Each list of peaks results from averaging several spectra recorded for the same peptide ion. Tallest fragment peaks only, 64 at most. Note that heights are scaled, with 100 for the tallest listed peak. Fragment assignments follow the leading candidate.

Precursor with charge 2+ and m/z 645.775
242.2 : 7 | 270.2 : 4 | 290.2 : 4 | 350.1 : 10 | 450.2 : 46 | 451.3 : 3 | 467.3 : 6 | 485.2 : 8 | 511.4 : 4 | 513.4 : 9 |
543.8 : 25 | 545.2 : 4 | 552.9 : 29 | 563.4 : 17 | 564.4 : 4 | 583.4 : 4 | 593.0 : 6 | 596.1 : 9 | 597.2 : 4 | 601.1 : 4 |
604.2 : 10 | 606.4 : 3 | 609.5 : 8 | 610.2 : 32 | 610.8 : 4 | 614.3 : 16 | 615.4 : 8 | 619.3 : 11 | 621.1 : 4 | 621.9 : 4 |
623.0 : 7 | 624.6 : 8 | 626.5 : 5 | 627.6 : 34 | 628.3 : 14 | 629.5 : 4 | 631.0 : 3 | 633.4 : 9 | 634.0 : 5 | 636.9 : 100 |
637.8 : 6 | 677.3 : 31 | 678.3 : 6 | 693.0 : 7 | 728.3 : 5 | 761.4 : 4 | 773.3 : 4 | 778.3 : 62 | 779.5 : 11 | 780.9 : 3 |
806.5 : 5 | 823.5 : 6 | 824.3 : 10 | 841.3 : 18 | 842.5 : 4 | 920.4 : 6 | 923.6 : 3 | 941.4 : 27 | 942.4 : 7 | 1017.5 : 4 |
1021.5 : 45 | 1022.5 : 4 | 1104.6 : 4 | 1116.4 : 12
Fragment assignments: y2 +DR 290.2, y3 +C[Carbamidomethyl] 450.2, y4 +I 563.4, y5 +N 677.3, y6 +T 778.3, y7 +Y 941.4, y8 +Y 1104.6, y8++ 552.9, y9++ +D 610.2, b3 +ADY 350.1, b5 +YT 614.3, b6 +N 728.3, b7 +I 841.3, b9 +C[Carbamidomethyl]D 1116.4, y4-H2O 545.2, y6-NH3 761.4, y8-H2O++ 543.8, b7-H2O 823.5, b7-NH3 824.3, a4 485.2, parent-H2O++ 636.9, y3 iso1 451.3, y4 iso1 564.4, b5 iso1 615.4, y5 iso1 678.3, y7 iso1 942.4
Call: ADYYTNIC[Carbamidomethyl]DR
Confidence: 99%
PTMs: carbamidomethylation on C8; Monoisotopic mass: 1289.5347 Da; Cleavages seen: 9 of 9; Source protein: 26S proteasome regulatory subunit rpn7 (rpn7, Q10335); Location: 107-116; Order not fixed by the main ion series: none

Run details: Organism(s): Schizosaccharomyces pombe. Fragmentation used: CID. Low-resolution MS/MS; allow 0.5 m/z on fragment masses.